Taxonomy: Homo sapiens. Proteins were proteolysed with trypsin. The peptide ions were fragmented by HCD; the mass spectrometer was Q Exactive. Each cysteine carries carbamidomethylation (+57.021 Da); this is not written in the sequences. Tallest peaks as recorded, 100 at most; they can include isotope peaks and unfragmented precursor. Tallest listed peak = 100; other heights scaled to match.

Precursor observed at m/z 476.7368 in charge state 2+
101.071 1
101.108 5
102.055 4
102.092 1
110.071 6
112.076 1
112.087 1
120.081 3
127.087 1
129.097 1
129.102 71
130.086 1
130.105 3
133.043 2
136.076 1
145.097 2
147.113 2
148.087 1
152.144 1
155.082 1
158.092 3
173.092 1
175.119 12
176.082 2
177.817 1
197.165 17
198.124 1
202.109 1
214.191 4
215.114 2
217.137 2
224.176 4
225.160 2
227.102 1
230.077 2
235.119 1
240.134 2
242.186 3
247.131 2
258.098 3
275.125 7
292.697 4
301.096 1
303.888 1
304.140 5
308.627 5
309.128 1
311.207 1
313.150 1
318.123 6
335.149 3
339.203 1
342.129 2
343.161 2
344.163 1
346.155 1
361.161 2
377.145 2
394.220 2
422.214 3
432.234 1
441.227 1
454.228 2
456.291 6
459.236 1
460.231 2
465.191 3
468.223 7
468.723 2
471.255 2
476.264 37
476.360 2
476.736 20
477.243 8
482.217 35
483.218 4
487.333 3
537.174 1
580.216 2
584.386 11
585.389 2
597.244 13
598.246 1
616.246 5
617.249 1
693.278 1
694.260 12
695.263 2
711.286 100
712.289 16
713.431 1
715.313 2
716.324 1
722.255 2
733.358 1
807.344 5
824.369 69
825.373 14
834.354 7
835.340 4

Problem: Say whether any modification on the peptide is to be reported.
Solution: No reportable modification.

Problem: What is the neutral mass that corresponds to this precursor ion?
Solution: The expression (m/z − 1.00728) × 2 evaluates to 951.459 Da.

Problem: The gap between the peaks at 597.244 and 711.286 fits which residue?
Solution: The residue mass of asparagine (N) is 114.043, which matches the gap of 114.042.

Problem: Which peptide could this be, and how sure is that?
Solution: {"KINDFCR": "99%"}

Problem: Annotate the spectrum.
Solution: 175.119: y1, 335.149: y2, 482.217: y3, 597.244: y4, 711.286: y5, 824.369: y6, 242.186: b2, 471.255: b4, 158.092: y1-NH3, 318.123: y2-NH3, 465.191: y3-NH3, 580.216: y4-NH3, 693.278: y5-H2O, 694.260: y5-NH3, 807.344: y6-NH3, 224.176: b2-H2O, 225.160: b2-NH3, 339.203: b3-NH3, 454.228: b4-NH3, 101.108: a1, 214.191: a2, 468.223: precursor-NH3++, 476.736: precursor++, 230.077: int ND, 343.161: int IND, 377.145: int NDF, 537.174: int NDFC, 112.087: immonium R-NH3, 120.081: immonium F, 133.043: immonium C(cam), 344.163: int IND iso1, 468.723: precursor-NH3++ iso1, 483.218: y3 iso1, 598.246: y4 iso1, 695.263: y5-NH3 iso1, 712.289: y5 iso1, 825.373: y6 iso1
Probable co-eluting peptide: HHPEDVEPALRK, 3+, precursor 476.58. Ions: 147.113: y1, 275.125: b2, 487.333: y4, 584.386: y5, 616.246: b5, 713.431: y6, 715.313: b6